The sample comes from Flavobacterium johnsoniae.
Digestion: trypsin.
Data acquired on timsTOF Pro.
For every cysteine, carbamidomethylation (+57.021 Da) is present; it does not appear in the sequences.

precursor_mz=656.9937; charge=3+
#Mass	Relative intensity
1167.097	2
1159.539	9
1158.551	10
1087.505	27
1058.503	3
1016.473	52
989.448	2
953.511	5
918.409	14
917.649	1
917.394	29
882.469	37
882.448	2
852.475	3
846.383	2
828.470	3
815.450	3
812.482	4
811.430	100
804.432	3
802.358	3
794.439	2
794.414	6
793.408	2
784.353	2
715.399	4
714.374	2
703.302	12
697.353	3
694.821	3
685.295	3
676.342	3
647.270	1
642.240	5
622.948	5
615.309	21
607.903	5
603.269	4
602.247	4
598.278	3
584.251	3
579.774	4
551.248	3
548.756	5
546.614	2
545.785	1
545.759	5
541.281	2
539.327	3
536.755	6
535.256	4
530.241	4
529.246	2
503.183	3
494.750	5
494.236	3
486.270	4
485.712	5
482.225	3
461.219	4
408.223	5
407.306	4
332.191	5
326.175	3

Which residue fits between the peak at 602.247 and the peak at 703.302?
For a gap of 101.055, the match is threonine (T), with residue mass 101.048.

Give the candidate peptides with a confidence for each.
SYHDVTVDVAAPVEGPANK - 99%

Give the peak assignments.
332.191 y_3+, 486.270 y_5+, 615.309 y_6+, 714.374 y_7+, 811.430 y_8+, 882.469 y_9+, 953.511 y_10+, 503.183 b_4+, 602.247 b_5+, 703.302 b_6+, 802.358 b_7+, 917.394 b_8+, 1016.473 b_9+, 1087.505 b_10+, 1158.551 b_11+, 579.774 b_11++, 598.278 y_6-NH3+, 697.353 y_7-NH3+, 793.408 y_8-H2O+, 794.414 y_8-NH3+, 584.251 b_5-H2O+, 685.295 b_6-H2O+, 784.353 b_7-H2O+, 535.256 b_10-H2O++

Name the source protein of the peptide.
Quinol:cytochrome c oxidoreductase quinone-binding subunit 1 (SAMN05444388_101279, A0A1M6RBZ0), residues 19 to 37 (shared; other genes: 1).

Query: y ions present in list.
y3, y5, y6, y7, y8, y9 and y10.

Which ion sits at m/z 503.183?
The ion b_4+ accounts for m/z 503.183: the first 4 residues (SYHD), charge 1+.